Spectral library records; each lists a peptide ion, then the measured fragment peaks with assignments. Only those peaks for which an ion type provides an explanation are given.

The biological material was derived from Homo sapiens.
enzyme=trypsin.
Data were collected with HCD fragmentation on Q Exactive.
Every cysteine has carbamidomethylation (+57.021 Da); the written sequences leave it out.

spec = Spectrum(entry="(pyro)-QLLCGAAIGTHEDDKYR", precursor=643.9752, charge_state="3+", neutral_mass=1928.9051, peaks={
    133.043: (0.27, "imm. C(cam)"),
    136.075: (0.15, "imm. Y"),
    175.119: (0.12, "y1"),
    197.129: (0.10, "a2"),
    200.103: (0.10, "internal GAA"),
    218.059: (0.07, "internal CG"),
    289.096: (0.15, "internal CGA"),
    338.207: (0.18, "b3"),
    360.134: (0.11, "internal CGAA"),
    466.277: (0.19, "y3"),
    481.719: (0.14, "y7++"),
    560.755: (0.36, "y9++"),
    581.307: (0.13, "y4"),
    617.291: (0.39, "y10++"),
    652.813: (0.55, "y11++"),
    688.332: (0.27, "y12++"),
    716.845: (1.00, "y13++"),
    788.351: (0.15, "b15-NH3++"),
    825.369: (0.10, "y6"),
    962.436: (0.30, "y7"),
    1120.501: (0.48, "y9")
})
Est. probability: 99%